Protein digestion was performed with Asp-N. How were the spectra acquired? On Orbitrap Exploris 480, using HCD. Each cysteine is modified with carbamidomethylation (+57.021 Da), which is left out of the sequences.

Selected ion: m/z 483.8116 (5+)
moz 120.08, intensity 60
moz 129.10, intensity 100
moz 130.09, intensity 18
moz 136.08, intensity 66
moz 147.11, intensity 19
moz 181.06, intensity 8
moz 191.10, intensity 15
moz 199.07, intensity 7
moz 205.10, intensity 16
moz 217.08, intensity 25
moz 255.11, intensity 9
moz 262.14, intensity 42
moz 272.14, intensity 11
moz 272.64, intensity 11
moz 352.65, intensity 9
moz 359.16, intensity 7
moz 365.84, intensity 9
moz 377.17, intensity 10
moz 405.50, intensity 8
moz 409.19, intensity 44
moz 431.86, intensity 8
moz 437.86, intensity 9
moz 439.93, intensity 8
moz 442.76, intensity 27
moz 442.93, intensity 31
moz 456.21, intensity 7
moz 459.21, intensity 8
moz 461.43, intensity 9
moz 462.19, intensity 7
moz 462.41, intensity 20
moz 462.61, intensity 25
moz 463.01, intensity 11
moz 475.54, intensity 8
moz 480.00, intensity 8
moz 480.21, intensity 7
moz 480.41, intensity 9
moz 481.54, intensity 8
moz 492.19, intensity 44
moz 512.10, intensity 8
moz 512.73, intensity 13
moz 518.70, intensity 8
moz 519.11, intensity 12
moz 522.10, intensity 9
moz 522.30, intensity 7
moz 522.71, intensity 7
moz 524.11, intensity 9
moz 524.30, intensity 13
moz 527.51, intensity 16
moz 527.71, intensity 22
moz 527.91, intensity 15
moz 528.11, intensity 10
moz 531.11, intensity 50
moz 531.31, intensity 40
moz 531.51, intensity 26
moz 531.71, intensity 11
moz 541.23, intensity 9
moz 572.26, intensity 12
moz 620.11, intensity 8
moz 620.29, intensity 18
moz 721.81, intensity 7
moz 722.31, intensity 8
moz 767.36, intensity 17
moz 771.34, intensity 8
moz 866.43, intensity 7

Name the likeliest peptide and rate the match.
DRHYCGKCHSTM(ox)VFKDDDK, probability 99%

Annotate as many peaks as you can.
120.08 [F immonium], 129.10 [y1-H2O], 130.09 [y1-NH3], 136.08 [Y immonium], 147.11 [y1], 205.10 [b3++], 255.11 [b2-NH3], 262.14 [y2], 272.14 [b2], 359.16 [y3-H2O], 377.17 [y3], 405.50 [b9+++], 409.19 [b3], 459.21 [b7++], 480.21 [p-H2O^5], 480.41 [p-NH3^5], 492.19 [y4], 572.26 [b4], 620.29 [y5], 767.36 [y6], 866.43 [y7]

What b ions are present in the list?
b2, b3, b4, b7 and b9.